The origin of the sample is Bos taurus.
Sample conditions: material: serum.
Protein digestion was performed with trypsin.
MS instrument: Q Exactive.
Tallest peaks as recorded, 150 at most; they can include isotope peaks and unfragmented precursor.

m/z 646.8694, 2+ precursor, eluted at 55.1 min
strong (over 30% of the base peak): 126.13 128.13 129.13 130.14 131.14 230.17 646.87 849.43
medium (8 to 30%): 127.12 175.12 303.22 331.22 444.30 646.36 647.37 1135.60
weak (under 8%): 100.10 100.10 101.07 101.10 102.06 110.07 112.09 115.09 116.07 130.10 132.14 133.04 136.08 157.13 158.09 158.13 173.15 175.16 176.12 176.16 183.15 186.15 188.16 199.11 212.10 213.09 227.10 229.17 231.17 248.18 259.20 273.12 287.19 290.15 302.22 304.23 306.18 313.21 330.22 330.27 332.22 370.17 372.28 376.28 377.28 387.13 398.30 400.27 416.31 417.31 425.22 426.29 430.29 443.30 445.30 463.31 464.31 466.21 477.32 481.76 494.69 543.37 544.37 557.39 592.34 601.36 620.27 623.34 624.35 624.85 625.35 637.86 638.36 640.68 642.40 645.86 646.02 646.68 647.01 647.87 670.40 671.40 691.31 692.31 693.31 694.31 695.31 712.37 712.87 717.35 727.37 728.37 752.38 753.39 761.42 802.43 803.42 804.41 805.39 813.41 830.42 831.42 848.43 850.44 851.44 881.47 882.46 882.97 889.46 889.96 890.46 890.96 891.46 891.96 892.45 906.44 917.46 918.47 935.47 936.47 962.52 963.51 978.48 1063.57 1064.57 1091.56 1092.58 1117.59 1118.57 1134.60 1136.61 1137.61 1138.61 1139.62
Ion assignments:
  376.28 y1
  463.31 y2
  623.34 y3
  752.38 y4
  849.43 y5
  425.22 y5(2+)
  962.52 y6
  481.76 y6(2+)
  331.22 b1
  444.30 b2
  670.40 b4
  830.42 b5
  917.46 b6
  426.29 b2-18
  303.22 a1
  416.31 a2
  642.40 a4
  802.43 a5
  889.46 a6
  637.86 prec-18(2+)
  646.87 prec(2+)
  199.11 internal PE-28
  227.10 internal PE
  387.13 internal PEC[Carbamidomethyl]
  102.06 imm. E
  133.04 imm. C(cam)
  230.17 whole tag
  126.13 reporter
  127.12 reporter
  128.13 reporter
  129.13 reporter
  130.14 reporter
  131.14 reporter
  132.14 reporter M+1
  231.17 whole tag M+1
  304.23 a1 M+1
  332.22 b1 M+1
  377.28 y1 M+1
  417.31 a2 M+1
  445.30 b2 M+1
  464.31 y2 M+1
  624.35 y3 M+1
  625.35 y3 M+2
  638.36 prec-18(2+) M+1
  647.37 prec(2+) M+1
  647.87 prec(2+) M+2
  671.40 b4 M+1
  831.42 b5 M+1
  850.44 y5 M+1
  851.44 y5 M+2
  918.47 b6 M+1
  963.51 y6 M+1
Putative IDs: {"[TMT6plex]-TLPEC[Carbamidomethyl]SK[TMT6plex]": "very strong, 99%"}
Chemical formula: C50[13C]8H99N11[15N]2O17S
Calculated monoisotopic mass: 1291.7212 Da
Explained intensity: 78%
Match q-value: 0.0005
Protein: Afamin (AFM, G3MYZ3)
Residues: 82-88
Protein's organism: Bos taurus
Neutral mass: 1291.724 Da
Stretches of unproven order: none